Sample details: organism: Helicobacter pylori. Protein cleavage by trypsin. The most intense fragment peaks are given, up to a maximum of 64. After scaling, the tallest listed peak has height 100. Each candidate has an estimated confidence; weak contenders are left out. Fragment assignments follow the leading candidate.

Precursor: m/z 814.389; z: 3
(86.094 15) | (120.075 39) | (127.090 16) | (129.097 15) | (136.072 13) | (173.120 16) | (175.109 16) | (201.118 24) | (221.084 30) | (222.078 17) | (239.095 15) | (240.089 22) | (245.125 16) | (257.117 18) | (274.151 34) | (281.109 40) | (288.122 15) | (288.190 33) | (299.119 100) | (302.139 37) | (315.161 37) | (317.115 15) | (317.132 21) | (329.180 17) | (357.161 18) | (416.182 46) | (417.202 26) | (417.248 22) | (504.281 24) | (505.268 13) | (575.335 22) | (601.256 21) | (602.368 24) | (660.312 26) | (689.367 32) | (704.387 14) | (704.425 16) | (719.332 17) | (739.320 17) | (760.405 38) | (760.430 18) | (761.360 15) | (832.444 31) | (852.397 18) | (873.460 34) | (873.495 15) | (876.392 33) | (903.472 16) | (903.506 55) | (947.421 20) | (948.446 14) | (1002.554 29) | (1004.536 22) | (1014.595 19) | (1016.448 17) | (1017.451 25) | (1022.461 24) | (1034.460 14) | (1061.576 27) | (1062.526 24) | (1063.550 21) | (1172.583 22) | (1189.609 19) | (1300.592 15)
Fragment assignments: 86.09 -> imm L/I, 329.18 -> y3-NH3, 417.25 -> y4, 504.28 -> y5, 689.37 -> y7, 719.33 -> b13++, 760.41 -> y8, 873.50 -> y9, 1004.54 -> y10, 1016.45 -> b9-H2O, 1017.45 -> b9-NH3, 1034.46 -> b9, 1172.58 -> y12-NH3, 1189.61 -> y12
Candidate sequences: {"NFNPFKDNGFAQGMLANASAQAK": "90%"}
Modified residues: none; Elemental formula: C107H161N31O33S; Calculated monoisotopic mass: 2440.1594 Da; Intensity explained: 19%; Bonds covered: 8 of 22; Precursor neutral mass: 2440.145 Da; Order not fixed by the main ion series: N1-G9, F10-A11, Q12-G13, N17-A18, A20-K23